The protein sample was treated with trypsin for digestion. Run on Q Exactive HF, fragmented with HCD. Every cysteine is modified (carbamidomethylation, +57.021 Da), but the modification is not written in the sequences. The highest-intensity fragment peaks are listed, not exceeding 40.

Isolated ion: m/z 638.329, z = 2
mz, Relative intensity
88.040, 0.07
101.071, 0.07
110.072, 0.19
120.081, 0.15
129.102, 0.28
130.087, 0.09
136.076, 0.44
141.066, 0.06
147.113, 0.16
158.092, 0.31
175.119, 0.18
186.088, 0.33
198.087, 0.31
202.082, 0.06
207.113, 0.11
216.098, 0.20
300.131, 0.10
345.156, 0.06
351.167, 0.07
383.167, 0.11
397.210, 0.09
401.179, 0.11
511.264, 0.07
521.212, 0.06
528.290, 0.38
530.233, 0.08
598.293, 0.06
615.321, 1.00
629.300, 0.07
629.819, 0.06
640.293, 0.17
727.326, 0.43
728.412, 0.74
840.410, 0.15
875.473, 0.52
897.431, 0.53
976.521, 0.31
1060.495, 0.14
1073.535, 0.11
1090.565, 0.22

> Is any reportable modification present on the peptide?
Negative.

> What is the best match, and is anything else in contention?
NANTFISPQQR 0.99

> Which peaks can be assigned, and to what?
ion	m/z
y5	615.321
y6	728.412
y7	875.473
y4	528.290
b2	186.088
internal NT-H2O	198.087
y8	976.521
a2	158.092
y9	1090.565
internal NT	216.098
y1	175.119
imm(F)	120.081
b4	401.179
b4-H2O	383.167
y9-NH3	1073.535
b3	300.131
b5-H2O	530.233
y4-NH3	511.264
imm(Q)	101.071
parent-NH3++	629.819
y5-NH3	598.293

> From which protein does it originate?
Matrix Gla protein (MGP, P08493), residues 39 to 49.

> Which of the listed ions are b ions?
b2, b3 and b4.

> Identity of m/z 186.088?
The peak at m/z 186.088 is assigned to b2, which represents the first 2 residues (NA), charge 1+.

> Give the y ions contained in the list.
y1, y4, y5, y6, y7, y8 and y9.